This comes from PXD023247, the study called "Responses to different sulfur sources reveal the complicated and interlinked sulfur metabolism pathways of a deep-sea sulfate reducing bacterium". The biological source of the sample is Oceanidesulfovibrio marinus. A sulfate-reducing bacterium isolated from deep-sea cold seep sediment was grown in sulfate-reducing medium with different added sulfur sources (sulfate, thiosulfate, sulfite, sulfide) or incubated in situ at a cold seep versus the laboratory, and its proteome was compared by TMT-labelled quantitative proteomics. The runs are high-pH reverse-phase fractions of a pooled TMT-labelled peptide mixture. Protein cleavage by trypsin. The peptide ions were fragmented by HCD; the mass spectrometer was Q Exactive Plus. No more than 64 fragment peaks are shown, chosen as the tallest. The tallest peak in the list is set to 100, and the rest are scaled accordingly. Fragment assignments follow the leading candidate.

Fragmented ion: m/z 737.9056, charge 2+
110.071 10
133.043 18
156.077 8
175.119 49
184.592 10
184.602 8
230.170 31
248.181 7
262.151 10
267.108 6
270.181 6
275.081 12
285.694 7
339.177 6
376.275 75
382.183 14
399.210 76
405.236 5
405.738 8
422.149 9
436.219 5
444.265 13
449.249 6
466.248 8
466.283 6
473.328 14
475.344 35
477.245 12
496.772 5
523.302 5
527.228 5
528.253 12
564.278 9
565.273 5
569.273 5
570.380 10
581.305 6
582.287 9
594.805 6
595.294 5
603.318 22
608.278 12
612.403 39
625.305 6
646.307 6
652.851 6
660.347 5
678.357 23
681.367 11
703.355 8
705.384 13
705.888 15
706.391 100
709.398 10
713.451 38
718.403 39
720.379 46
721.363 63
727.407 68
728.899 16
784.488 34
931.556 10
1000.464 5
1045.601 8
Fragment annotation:
| m/z | ion |
|---|---|
| 110.071 | immonium H |
| 133.043 | immonium C(cam) |
| 230.170 | cleaved tag |
| 270.181 | b3 |
| 376.275 | y1 |
| 422.149 | int C[Carbamidomethyl]NF |
| 466.283 | y6^2 |
| 475.344 | y2 |
| 523.302 | y7^2 |
| 527.228 | b5-17 |
| 594.805 | y8-17^2 |
| 603.318 | y8^2 |
| 612.403 | y3 |
| 652.851 | y9^2 |
| 681.367 | y10^2 |
| 713.451 | y4 |
| 728.899 | p-18^2 |
| 784.488 | y5 |
| 931.556 | y6 |
| 1000.464 | b9 |
| 1045.601 | y7 |
Candidates:
- LGVC[Carbamidomethyl]NFATHVK[TMT6plex] [99%]
PTMs: carbamidomethylation on C4 and a TMT 6/10/11-plex tag on K11
Calculated mass: 1473.7965 Da
Precursor mass error: +0.1 ppm
Cleavages seen: 10 of 10
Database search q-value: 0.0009
Neutral mass: 1473.797 Da
Residues whose order the peaks leave open: none